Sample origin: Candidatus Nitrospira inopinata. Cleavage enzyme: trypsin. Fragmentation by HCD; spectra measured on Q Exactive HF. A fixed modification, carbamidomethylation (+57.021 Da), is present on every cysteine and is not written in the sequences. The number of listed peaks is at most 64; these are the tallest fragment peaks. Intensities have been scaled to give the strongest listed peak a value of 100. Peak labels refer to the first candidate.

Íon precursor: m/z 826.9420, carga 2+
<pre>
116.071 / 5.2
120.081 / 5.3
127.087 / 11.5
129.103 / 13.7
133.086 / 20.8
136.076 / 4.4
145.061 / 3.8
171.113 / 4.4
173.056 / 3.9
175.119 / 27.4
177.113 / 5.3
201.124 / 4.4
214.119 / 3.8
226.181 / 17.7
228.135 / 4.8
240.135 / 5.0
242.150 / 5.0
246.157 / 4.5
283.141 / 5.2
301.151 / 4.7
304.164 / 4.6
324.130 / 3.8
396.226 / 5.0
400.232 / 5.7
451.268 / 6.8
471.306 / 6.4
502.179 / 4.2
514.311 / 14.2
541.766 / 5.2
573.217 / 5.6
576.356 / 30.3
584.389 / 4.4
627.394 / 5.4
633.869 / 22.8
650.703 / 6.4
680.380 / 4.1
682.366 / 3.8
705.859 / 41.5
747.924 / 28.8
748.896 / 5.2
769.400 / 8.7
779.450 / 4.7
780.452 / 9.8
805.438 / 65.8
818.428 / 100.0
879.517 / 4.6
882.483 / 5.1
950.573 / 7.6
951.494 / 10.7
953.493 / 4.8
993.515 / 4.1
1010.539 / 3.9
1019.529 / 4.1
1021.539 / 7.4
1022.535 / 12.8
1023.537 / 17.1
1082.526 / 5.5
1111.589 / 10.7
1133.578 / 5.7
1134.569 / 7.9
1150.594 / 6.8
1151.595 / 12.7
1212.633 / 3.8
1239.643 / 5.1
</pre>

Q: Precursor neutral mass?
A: Neutral mass = 2 × (m/z − 1.00728) = 1651.869 Da.

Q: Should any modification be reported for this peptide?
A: Yes, namely carbamylation on the N-terminus.

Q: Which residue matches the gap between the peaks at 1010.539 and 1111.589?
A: Spacing 101.050 -> threonine (T), residue mass 101.048.

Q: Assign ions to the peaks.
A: {"175.119": "y1", "304.164": "y2", "682.366": "y6", "769.400": "y7", "882.483": "y8", "1010.539": "y9", "1111.589": "y10", "1239.643": "y11", "748.896": "y14 2+", "214.119": "b2", "301.151": "b3", "993.515": "y9-NH3", "283.141": "b3-H2O", "396.226": "b4-H2O", "129.103": "a1", "818.428": "precursor-NH3 2+", "242.150": "int(GAI)"}

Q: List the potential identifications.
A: (carb)-LGSLQTQLSHGAIER (prob. 0.85) / other (prob. 0.15)

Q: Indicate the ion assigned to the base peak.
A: Ion precursor-NH3 2+ is the peak at m/z 818.428: the whole peptide after loss of ammonia.